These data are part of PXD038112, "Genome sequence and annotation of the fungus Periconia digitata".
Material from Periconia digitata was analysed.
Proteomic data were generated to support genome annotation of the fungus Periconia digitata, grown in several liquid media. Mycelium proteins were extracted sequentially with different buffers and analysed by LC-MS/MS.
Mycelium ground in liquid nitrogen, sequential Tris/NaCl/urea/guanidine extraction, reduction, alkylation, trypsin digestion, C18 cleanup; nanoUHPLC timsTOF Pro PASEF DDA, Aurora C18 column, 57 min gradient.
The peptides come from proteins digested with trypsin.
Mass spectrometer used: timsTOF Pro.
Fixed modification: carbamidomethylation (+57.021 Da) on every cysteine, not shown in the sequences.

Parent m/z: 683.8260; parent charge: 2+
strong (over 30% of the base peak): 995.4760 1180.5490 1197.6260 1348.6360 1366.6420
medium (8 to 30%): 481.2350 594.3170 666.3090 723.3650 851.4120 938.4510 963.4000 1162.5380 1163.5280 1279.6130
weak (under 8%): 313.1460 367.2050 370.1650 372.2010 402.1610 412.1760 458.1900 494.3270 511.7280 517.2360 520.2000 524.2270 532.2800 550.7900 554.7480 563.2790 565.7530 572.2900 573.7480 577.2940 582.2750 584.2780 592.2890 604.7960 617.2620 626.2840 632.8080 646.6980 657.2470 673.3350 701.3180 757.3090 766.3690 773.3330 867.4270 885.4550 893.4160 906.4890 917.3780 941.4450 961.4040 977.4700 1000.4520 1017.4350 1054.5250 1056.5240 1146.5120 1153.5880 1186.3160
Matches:
#1 SVGQGSEQLNYGK: 0.95
Mods: none
Elemental formula: C57H91N17O22
Calculated mass: 1365.6525 Da
Precursor error: -11.0 ppm
Explained intensity: 59%
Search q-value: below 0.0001
Organism: Periconia digitata
Measured neutral mass: 1365.637 Da
Residues whose order the peaks leave open: G3-Q4, E7-Q8, G12-K13
Peak assignments: b5-NH3 412.1760 | y4 481.2350 | y5-NH3 577.2940 | y11-NH3 2+ 582.2750 | y5 594.3170 | b8 773.3330 | y7 851.4120 | y8 938.4510 | y9-H2O 977.4700 | y9 995.4760 | b10 1000.4520 | b11-NH3 1146.5120 | y11-H2O 1162.5380 | b11 1163.5280 | y11 1180.5490 | y12 1279.6130 | precursor 1366.6420